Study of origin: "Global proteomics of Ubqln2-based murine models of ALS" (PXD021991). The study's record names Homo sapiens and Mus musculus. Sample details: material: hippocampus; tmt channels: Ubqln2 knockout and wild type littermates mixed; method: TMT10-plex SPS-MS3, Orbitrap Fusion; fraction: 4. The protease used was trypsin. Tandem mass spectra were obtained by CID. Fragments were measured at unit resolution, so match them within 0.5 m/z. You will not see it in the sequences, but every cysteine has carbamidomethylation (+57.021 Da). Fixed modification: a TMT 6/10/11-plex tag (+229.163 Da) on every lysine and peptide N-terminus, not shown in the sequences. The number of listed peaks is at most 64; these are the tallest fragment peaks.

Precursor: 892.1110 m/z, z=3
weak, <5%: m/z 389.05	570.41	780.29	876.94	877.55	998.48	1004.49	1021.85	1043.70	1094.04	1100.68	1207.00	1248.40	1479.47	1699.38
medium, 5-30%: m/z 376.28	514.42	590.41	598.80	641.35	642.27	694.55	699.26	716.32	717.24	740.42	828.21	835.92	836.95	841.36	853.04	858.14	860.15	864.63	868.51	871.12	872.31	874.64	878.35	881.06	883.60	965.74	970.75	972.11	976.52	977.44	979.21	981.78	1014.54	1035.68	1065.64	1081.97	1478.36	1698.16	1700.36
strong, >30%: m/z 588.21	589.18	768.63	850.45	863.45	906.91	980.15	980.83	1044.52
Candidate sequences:
1. GILQGCNQM[Oxidation]CAGYLFQPDK	almost certain
Modifications: oxidation on M9
Formula: C110[13C]8H186N28[15N]2O34S3
Intensity explained: 50%
Peaks accounted for:
mz,ion
376.28,y1+
588.21,y3+
589.18,y3+ 13C
598.80,y8++
641.35,b4+
699.26,y4-NH3+
716.32,y4+
768.63,b12++
863.45,y5+
864.63,y5+ 13C
906.91,b14++
970.75,b15-H2O++
976.52,y6+
980.15,b15++
1100.68,b8+
1478.36,b11+
1479.47,b11+ 13C